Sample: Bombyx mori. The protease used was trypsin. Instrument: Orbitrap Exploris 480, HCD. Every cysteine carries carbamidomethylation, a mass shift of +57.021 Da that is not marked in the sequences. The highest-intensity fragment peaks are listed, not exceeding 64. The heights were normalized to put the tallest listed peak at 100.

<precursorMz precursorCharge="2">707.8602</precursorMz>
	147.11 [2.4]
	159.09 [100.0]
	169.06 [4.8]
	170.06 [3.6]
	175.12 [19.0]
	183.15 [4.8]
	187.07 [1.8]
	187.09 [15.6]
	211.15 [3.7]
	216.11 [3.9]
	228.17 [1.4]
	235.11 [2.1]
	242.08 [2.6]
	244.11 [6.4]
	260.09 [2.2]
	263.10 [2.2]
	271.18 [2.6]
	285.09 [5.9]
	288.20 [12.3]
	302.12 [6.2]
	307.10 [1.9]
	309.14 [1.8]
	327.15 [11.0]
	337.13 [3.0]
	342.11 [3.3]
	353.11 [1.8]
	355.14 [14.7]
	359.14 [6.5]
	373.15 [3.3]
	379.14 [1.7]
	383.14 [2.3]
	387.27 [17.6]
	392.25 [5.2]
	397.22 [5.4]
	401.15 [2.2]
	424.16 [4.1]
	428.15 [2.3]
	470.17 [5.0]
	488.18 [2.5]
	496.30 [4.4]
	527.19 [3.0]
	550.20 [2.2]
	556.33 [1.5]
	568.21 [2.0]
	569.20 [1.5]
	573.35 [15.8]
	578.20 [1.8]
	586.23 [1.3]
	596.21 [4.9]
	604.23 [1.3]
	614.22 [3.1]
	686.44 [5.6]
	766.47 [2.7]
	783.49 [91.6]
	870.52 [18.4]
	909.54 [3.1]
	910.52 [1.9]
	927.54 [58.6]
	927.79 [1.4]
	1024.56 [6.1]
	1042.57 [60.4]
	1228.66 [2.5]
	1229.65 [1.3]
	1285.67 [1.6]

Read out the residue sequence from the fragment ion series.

Taking the precursor at m/z 707.8602 with its charge of 2+, we get a neutral mass of 1413.706 Da.

y series from the C-terminal end, starting value H2O + H+ (19.018):
y1 175.12: +156.10 = R
y2 288.20: +113.08 = L/I
y3 387.27: +99.07 = V
y4 573.35: +186.08 = W
y5 686.44: +113.09 = L/I
y6 783.49: +97.05 = P
y7 870.52: +87.03 = S
y8 927.54: +57.02 = G
y9 1042.57: +115.03 = D
y10 1228.66: +186.09 = W
y11 1285.67: +57.01 = G
The gap from the last y ion to the whole peptide (MH+) is 129.04, which corresponds to E

b-ion series, N-terminus onward, starting at 1.007 (a proton):
b? 187.07: +186.06 = possibly W, or A + D, or E + G
b? 373.15: +186.08 = W
b? 488.18: +115.03 = D

The matching peptide is EGWDGSPLWVIR; 1413.704 Da is its calculated mass. Caveat: nothing in these steps tells L from I.

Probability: 0.99
Annotation:
| m/z | ion |
|---|---|
| 159.09 | immonium W |
| 169.06 | b2-18 |
| 175.12 | y1 |
| 183.15 | int(PL-28) |
| 187.07 | b2 |
| 211.15 | int(PL) |
| 216.11 | int(GW-28) |
| 242.08 | int(DGS-18) |
| 244.11 | int(GW) |
| 260.09 | int(DGS) |
| 271.18 | y2-17 |
| 288.20 | y2 |
| 302.12 | int(WD) |
| 355.14 | b3-18 |
| 359.14 | int(GWD) |
| 373.15 | b3 |
| 387.27 | y3 |
| 392.25 | y6^2 |
| 397.22 | int(PLW) |
| 470.17 | b4-18 |
| 488.18 | b4 |
| 496.30 | int(PLWV) |
| 527.19 | b5-18 |
| 556.33 | y4-17 |
| 573.35 | y4 |
| 614.22 | b6-18 |
| 686.44 | y5 |
| 766.47 | y6-17 |
| 783.49 | y6 |
| 870.52 | y7 |
| 909.54 | y8-18 |
| 910.52 | y8-17 |
| 927.54 | y8 |
| 1024.56 | y9-18 |
| 1042.57 | y9 |
| 1228.66 | y10 |
| 1285.67 | y11 |